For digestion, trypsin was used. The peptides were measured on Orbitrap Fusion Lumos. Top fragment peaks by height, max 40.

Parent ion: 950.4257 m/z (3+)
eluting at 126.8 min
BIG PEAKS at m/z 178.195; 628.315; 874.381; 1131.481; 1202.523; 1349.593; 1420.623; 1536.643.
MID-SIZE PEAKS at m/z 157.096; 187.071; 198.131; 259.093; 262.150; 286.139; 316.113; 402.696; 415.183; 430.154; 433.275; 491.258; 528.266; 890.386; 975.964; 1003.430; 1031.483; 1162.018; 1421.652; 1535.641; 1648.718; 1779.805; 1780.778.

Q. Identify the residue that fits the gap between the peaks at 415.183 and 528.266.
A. The observed gap, 113.083, agrees with the residue mass of leucine or isoleucine (L/I), 113.084.

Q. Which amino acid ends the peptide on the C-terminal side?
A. R = arginine.

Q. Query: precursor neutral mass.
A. From (m/z − 1.00728) × 3 we get 2848.255 Da.

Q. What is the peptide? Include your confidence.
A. VGEELDEQGIMLDAFAQEMDHTQSR
P(correct): 99%

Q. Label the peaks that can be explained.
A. y2 = 262.15, y4 = 491.26, y5 = 628.32, y7 = 874.38, y8 = 1003.43, y9 = 1131.48, y10 = 1202.52, y11 = 1349.59, y12 = 1420.62, y13 = 1535.64, y14 = 1648.72, y15 = 1779.81, y15++ = 890.39, b2 = 157.10, b3 = 286.14, b4 = 415.18, b5 = 528.27, int GE = 187.07, int EE = 259.09, int GEE = 316.11, int DEQG = 430.15, y13 M+1 = 1536.64

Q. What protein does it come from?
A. Syntaxin-10 (STX10, O60499), residues 184 to 208.

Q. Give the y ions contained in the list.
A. y2, y4, y5, y7, y8, y9, y10, y11, y12, y13, y14 and y15.

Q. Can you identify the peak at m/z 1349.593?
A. At m/z 1349.593: y11, corresponding to the last 11 residues (FAQEMDHTQSR), charge 1+.